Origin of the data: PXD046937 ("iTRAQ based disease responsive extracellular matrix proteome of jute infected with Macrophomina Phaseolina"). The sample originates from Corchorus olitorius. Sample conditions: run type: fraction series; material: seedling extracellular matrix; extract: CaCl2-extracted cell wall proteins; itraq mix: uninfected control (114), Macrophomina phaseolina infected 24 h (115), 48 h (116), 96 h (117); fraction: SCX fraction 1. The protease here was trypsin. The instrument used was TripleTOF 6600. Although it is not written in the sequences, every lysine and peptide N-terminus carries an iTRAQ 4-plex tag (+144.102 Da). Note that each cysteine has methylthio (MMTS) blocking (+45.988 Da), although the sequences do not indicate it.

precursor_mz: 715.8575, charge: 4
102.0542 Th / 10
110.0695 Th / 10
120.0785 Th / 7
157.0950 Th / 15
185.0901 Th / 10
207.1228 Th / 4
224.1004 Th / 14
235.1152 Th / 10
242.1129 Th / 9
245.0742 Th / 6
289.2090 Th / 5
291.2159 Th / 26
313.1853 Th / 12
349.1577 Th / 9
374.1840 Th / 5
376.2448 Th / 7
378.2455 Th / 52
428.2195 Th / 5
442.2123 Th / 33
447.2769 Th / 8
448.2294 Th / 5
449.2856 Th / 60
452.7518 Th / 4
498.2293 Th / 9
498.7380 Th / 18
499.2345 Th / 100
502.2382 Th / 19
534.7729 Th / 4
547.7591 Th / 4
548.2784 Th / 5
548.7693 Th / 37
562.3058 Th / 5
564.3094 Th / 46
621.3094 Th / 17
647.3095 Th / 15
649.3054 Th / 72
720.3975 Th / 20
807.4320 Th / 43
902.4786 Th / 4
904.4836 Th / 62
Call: NNAGFPHNVIFDEDEIPSGVDASK - 0.90
Modified residues: only the fixed ones | Formula: C120[13C]6H190N32[15N]2O42 | Matched intensity: 52% | Cleavages seen: 9 of 23 | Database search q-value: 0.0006 | Organism: Corchorus olitorius | Measured neutral mass: 2859.401 Da | Order not fixed by the main ion series: N1-N8, I10-I16, G19-V20
Interpreted peaks:
m/z 291.2159: y(1) +K
m/z 378.2455: y(2) +S
m/z 449.2856: y(3) +A
m/z 564.3094: y(4) +D
m/z 720.3975: y(6) +GV
m/z 807.4320: y(7) +S
m/z 904.4836: y(8) +P
m/z 452.7518: y(8)^2
m/z 498.7380: b(8)^2
m/z 548.2784: b(9)^2 +V
m/z 157.0950: int(GV)
m/z 185.0901: int(PS)
m/z 224.1004: int(PSG-18)
m/z 242.1129: int(PSG)
m/z 245.0742: int(DE)
m/z 448.2294: int(PHNV)
m/z 102.0542: immonium E
m/z 110.0695: immonium H
m/z 120.0785: immonium F